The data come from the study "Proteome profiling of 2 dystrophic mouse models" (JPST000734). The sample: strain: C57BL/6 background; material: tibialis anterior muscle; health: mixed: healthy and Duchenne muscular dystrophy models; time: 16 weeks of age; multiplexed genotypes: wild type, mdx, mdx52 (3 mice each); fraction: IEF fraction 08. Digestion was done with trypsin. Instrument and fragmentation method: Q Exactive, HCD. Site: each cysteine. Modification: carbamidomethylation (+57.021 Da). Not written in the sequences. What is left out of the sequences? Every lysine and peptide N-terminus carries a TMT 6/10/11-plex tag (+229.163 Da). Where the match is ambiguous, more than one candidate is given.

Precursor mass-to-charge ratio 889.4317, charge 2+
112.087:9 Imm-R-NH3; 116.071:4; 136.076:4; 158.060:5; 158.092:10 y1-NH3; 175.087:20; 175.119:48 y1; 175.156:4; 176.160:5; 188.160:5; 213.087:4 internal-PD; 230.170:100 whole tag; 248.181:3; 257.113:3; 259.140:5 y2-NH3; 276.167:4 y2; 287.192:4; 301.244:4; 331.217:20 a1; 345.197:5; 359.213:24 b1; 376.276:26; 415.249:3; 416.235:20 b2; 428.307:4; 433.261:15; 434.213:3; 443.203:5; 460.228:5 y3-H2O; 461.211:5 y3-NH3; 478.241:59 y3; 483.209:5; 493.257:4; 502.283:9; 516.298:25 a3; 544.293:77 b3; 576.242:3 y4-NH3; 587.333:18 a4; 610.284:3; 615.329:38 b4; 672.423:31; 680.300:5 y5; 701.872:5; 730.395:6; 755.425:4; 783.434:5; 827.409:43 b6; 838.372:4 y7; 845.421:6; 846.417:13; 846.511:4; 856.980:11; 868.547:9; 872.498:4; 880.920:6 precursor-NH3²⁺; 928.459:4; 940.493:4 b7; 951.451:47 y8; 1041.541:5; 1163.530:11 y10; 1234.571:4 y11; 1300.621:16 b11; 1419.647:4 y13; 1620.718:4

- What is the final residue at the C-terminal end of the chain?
  That is arginine (R).

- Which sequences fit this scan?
  EGQAPDLGTSDW(ox)TR
Estimated probability: 90%

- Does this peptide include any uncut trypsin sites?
  Missed sites: 0.